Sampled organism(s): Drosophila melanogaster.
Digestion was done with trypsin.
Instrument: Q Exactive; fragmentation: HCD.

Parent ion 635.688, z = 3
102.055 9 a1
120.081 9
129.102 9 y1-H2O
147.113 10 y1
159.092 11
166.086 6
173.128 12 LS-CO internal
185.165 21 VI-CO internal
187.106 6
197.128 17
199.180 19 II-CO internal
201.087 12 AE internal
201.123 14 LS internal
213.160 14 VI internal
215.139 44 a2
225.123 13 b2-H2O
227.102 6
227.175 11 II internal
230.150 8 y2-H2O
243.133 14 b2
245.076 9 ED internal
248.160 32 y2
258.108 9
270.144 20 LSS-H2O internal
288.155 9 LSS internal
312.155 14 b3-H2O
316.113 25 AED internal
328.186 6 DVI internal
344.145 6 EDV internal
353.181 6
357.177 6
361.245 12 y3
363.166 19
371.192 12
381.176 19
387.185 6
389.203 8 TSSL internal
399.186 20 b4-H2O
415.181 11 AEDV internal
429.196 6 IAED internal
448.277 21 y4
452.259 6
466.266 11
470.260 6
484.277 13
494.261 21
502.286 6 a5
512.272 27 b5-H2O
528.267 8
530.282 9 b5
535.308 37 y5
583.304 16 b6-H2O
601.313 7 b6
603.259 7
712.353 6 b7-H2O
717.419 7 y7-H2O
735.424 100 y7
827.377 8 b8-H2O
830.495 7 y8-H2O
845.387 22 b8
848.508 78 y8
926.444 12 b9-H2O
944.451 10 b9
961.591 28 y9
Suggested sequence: ELSSIAEDVIIVTSSLTK
Chance of being right: 0.99
Next best: none found
Calculated monoisotopic mass: 1904.0354 Da; Cleavages seen: 12 of 17; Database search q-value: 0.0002; Precursor neutral mass: 1904.042 Da